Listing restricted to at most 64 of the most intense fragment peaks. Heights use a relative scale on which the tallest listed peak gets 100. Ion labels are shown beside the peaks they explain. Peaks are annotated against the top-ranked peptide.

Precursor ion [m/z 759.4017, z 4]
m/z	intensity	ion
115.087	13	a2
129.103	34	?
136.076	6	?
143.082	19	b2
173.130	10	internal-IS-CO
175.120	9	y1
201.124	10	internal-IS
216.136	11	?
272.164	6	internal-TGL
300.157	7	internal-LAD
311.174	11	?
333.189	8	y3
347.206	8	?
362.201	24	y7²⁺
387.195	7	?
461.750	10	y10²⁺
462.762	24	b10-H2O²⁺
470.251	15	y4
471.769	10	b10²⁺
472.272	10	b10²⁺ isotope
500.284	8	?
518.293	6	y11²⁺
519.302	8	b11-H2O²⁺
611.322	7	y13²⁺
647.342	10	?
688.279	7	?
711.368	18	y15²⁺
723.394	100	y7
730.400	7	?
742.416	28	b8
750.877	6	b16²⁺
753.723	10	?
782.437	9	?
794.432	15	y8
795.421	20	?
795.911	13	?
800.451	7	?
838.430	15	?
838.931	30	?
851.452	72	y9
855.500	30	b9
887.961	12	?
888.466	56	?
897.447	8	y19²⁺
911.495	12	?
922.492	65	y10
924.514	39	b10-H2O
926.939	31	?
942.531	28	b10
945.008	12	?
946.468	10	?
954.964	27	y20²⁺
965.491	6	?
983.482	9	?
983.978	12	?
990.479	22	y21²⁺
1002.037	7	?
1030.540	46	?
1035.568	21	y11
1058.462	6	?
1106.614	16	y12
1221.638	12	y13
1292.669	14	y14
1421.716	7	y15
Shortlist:
1) AAAEKTGLISLADDSGLEADALAGAPGVHSAR, probability 0.90
Mods: none
Error: +13.5 ppm
Bond coverage: 20 of 31
Protein: dITP/XTP pyrophosphatase (DEACI_0113, A0A8S0XUJ2)
Protein's organism: Acididesulfobacillus acetoxydans

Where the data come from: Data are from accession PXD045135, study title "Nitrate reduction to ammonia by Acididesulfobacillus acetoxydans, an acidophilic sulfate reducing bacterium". The sample comes from Acididesulfobacillus acetoxydans. Sample conditions: strain: DSM 29876; material: cells; medium: anoxic basal medium with glycerol and yeast extract; time: mid-exponential phase; treatment: sulfate as electron acceptor (20 mM sulfate). Protease: trypsin. Fragmentation by HCD; spectra measured on Orbitrap Exploris 480.